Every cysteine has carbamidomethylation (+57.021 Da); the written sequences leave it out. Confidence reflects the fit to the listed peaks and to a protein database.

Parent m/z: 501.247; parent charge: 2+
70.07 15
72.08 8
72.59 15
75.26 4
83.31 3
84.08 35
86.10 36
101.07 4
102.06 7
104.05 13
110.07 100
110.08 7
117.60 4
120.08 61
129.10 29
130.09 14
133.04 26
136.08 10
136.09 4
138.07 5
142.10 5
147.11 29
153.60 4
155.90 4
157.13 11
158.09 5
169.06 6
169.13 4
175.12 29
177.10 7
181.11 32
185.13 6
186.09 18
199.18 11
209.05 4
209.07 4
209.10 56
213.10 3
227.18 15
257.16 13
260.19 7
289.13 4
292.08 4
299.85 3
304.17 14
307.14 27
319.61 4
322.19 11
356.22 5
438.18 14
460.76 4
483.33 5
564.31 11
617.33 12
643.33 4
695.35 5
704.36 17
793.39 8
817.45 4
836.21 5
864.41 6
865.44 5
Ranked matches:
- HAILEMCK (near certain, 99%)
Calculated mass: 1000.4834 Da
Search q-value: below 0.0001
Protein match: Uroporphyrinogen decarboxylase (hemE, A0A0K2G989)
Species: Nitrospira moscoviensis
Measured neutral mass: 1000.479 Da
Explained peaks:
y1: 147.11
y2: 307.14
y3: 438.18
y6: 793.39
b2: 209.10
b3: 322.19
b5: 564.31
b6: 695.35
y1-H2O: 129.10
y1-NH3: 130.09
y2-H2O: 289.13
b3-H2O: 304.17
a2: 181.11
internal AI-CO: 157.13
internal AI: 185.13
internal IL-CO: 199.18
internal IL: 227.18
internal MC: 292.08
internal ILE: 356.22
imm. K-NH3: 84.08
imm. L/I: 86.10
imm. E: 102.06
imm. M: 104.05
imm. H: 110.07
imm. C(cam): 133.04

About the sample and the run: Sample: Nitrospira moscoviensis. The sample: run type: fraction series; strain: M-1; genome: NZ_CP011801.1; material: cells; medium: NOB mineral salts medium with nitrite; setting: membrane bioreactor, steady state; extract: soluble protein fraction, high pH reversed-phase fractionated; fraction: high pH fraction 8. Cleavage enzyme: trypsin. MS used: Q Exactive.